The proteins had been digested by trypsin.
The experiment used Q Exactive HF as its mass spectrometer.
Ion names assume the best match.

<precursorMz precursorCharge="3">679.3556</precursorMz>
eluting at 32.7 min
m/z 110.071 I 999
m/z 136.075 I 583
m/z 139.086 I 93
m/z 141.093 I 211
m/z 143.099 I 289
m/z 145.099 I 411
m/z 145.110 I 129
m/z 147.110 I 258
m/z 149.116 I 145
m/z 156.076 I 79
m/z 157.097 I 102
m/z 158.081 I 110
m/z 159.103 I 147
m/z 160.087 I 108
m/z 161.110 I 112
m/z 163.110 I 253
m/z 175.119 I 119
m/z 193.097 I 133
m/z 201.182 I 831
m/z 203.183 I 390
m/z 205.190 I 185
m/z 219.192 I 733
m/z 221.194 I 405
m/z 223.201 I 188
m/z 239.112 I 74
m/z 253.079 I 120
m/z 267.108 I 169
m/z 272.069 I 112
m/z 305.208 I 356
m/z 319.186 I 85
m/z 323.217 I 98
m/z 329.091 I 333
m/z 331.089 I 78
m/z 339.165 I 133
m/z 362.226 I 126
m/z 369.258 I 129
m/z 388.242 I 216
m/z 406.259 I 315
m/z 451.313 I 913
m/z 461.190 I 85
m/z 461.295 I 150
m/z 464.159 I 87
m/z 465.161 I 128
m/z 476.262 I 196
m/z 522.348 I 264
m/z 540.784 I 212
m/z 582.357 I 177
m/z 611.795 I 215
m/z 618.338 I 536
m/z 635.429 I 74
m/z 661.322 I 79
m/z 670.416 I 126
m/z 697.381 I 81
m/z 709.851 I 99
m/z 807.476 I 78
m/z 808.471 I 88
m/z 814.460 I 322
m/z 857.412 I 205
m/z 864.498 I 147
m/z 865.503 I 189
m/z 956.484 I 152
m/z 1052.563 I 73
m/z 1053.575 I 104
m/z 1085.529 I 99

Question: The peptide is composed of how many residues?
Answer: Number of residues: 12.

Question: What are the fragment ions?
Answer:
* 451.313 = y1+ +K(+304.21)
* 582.357 = y2+ +M
* 697.381 = y3+ +D
* 857.412 = y4+ +C(+57.02)
* 956.484 = y5+ +V
* 1085.529 = y6+ +E
* 611.795 = y7++ +H
* 661.322 = y8++ +V
* 709.851 = y9++ +P
* 406.259 = b1+ +(+304.21)-T
* 618.338 = b3+ +PD
* 814.460 = b5+ +PV
* 476.262 = b6++ +H
* 540.784 = b7++ +E
* 110.071 = immonium H

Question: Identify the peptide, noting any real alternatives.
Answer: (+304.21)-TPDPVHEVC(+57.02)DMK(+304.21) - very high